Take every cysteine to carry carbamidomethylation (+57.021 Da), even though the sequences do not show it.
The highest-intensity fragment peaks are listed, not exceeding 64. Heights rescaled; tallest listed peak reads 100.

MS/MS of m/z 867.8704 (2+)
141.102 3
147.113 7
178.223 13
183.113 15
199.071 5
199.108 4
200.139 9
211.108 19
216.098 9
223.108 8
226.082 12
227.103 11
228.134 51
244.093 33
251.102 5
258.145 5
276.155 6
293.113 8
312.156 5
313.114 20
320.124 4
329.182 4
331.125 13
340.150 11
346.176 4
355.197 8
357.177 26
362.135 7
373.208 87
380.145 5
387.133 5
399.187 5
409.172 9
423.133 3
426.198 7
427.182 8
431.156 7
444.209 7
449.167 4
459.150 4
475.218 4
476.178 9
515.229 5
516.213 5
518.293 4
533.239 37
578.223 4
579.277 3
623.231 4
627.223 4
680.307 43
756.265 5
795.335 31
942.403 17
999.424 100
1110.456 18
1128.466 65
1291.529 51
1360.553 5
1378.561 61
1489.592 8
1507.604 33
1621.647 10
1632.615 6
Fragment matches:
y1 147.113
PE-28 internal 199.108
a2 200.139
b2-17 211.108
NE-28 internal 216.098
SY-28 internal 223.108
NE-18 internal 226.082
PE internal 227.103
b2 228.134
NE internal 244.093
SY internal 251.102
y2-18 258.145
y2 276.155
YE internal 293.113
NES-18 internal 313.114
GFD internal 320.124
a3 329.182
NES internal 331.125
b3-17 340.150
y3-18 355.197
b3 357.177
ESY-18 internal 362.135
y3 373.208
ESY internal 380.145
CPE internal 387.133
DFC internal 423.133
b4-18 426.198
b4-17 427.182
b4 444.209
EGFD internal 449.167
y4-18 515.229
y4-17 516.213
y4 533.239
y5 680.307
y6 795.335
y7 942.403
y8 999.424
y9-18 1110.456
y9 1128.466
y10 1291.529
y11-18 1360.553
y11 1378.561
y12-18 1489.592
y12 1507.604
y13 1621.647
Sequences that fit:
#1 INESYEGFDFCPEK, confident, 99%
PTMs: only the fixed ones; Theoretical neutral mass: 1733.7243 Da; Intensity explained: 89%; Precursor neutral mass: 1733.726 Da; Order not shown by the fragments: none

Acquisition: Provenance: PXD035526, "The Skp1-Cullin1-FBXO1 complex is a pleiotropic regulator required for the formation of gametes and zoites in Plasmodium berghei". The sample comes from Plasmodium berghei anka. The sample: strain: ANKA; extract: anti-HA co-immunoprecipitation.